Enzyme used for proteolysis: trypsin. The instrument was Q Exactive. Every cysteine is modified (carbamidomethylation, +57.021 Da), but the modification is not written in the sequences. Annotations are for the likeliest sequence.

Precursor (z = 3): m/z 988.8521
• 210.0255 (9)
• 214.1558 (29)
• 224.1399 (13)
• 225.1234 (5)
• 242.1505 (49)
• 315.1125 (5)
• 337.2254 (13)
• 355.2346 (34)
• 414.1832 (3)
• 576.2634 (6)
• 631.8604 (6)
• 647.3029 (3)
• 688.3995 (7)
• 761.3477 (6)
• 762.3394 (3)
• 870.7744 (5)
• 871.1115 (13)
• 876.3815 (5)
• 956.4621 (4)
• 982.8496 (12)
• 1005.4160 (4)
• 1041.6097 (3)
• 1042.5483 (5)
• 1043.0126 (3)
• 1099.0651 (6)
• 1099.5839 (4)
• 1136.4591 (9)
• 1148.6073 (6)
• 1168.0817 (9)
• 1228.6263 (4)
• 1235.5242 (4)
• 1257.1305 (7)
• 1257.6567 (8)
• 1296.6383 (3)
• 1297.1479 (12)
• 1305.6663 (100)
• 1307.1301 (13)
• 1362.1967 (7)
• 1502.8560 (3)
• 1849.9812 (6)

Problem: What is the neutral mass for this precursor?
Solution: 2963.534 Da, from (m/z − 1.00728) × 3.

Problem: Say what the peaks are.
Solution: y5+ = 576.2634, y6+ +A = 647.3029, y7+ +N = 761.3477, y8+ +D = 876.3815, y9+ +E = 1005.4160, y10+ +M = 1136.4591, y11+ +V = 1235.5242, y20++ = 1099.0651, y21++ +V = 1148.6073, y22++ +C = 1228.6263, y23++ +G = 1257.1305, y24++ +P = 1305.6663, y24+++ = 870.7744, y25++ +I = 1362.1967, b2+ +QL = 242.1505, b3+ +I = 355.2346, y24-H2O++ = 1296.6383, y24-NH3++ = 1297.1479, b2-H2O+ = 224.1399, b2-NH3+ = 225.1234, b3-H2O+ = 337.2254, a2+ = 214.1558, precursor-H2O+++ = 982.8496, int. PGC = 315.1125, int. PGCV = 414.1832, y24+++ iso1 = 871.1115

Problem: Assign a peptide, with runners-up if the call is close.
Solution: QLIPGCVINVRPIGVLVMEDNAGQDEK
Conf.: almost certain